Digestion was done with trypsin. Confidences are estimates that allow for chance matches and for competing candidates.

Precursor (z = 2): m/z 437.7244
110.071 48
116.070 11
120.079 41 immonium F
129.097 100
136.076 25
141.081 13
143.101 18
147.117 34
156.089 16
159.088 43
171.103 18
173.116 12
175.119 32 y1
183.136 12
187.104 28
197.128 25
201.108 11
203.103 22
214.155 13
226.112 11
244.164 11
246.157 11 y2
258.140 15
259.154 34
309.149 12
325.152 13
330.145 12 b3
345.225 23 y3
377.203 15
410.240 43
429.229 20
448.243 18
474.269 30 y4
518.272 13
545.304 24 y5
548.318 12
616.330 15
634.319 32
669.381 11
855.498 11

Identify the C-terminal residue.
R = arginine.

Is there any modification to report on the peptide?
Yes; cyclisation to pyroglutamate on the N-terminus.

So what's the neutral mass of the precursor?
873.434 Da, from (m/z − 1.00728) × 2.

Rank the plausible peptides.
1. [-17.0265]-QAFAEVAR (confidence 0.99)

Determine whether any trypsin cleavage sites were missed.
No missed sites.

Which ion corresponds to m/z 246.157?
Peak at m/z 246.157, assigned y2: the last 2 residues (AR), charge 1+.

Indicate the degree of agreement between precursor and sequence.
The error is -0.3 ppm relative to the theoretical m/z of 437.7245.

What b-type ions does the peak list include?
b3.